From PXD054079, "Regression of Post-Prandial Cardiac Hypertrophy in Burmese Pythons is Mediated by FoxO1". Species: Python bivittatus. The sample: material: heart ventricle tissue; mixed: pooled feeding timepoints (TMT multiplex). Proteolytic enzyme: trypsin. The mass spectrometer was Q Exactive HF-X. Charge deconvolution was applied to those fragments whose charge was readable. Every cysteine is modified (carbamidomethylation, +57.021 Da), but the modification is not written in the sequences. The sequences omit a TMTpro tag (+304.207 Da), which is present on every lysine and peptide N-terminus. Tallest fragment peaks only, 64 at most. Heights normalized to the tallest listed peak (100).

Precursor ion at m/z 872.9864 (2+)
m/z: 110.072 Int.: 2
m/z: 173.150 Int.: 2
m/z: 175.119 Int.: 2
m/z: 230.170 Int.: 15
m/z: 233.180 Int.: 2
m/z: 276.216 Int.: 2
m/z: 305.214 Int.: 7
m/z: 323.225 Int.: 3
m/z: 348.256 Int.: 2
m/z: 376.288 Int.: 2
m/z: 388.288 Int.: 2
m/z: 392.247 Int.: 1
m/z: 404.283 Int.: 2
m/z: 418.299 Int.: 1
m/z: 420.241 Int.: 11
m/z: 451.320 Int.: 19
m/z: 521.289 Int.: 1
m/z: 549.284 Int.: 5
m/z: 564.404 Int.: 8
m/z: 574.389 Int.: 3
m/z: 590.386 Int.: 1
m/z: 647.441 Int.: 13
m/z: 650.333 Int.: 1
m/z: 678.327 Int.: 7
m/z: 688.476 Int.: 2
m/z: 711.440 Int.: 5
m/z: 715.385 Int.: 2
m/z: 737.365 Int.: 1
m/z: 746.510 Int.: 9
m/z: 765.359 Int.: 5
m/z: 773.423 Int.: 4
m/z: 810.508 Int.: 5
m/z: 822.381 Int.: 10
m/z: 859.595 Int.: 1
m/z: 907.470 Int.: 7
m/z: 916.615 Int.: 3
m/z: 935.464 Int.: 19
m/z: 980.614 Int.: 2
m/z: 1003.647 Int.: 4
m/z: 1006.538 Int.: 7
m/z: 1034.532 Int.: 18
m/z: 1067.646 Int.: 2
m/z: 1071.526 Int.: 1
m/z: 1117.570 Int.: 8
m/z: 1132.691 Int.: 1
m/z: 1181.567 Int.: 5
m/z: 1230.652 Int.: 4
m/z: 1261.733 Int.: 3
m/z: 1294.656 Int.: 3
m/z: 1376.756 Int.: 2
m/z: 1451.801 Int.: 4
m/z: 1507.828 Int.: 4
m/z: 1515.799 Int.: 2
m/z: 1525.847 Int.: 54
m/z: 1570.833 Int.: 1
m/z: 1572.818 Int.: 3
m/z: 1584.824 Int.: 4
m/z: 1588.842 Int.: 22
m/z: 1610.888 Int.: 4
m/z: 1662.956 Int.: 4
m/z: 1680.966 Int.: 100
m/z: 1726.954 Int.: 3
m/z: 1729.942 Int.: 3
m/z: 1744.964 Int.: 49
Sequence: DEESGIVM[Oxidation]LK (99%)
Formula: C63[13C]14H131N13[15N]4O25S | Calculated monoisotopic mass: 1743.9574 Da | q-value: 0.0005 | From protein: Spectrin beta chain, erythrocytic-like (LOC103067093, A0A9F2WA83) | Position in protein: 1341-1350 | Precursor neutral mass: 1743.958 Da
Peak assignments: 305.21 = tag ion | 392.25 = a1 | 420.24 = b1 | 451.32 = y1 | 521.29 = a2 | 549.28 = b2 | 564.40 = y2 | 647.44 = y3-CH4SO | 650.33 = a3 | 678.33 = b3 | 711.44 = y3 | 737.37 = a4 | 746.51 = y4-CH4SO | 765.36 = b4 | 810.51 = y4 | 822.38 = b5 | 859.60 = y5-CH4SO | 907.47 = a6 | 916.62 = y6-CH4SO | 935.46 = b6 | 980.61 = y6 | 1003.65 = y7-CH4SO | 1006.54 = a7 | 1034.53 = b7 | 1067.65 = y7 | 1117.57 = b8-CH4SO | 1132.69 = y8-CH4SO | 1181.57 = b8 | 1230.65 = b9-CH4SO | 1261.73 = y9-CH4SO | 1294.66 = b9 | 1744.96 = precursor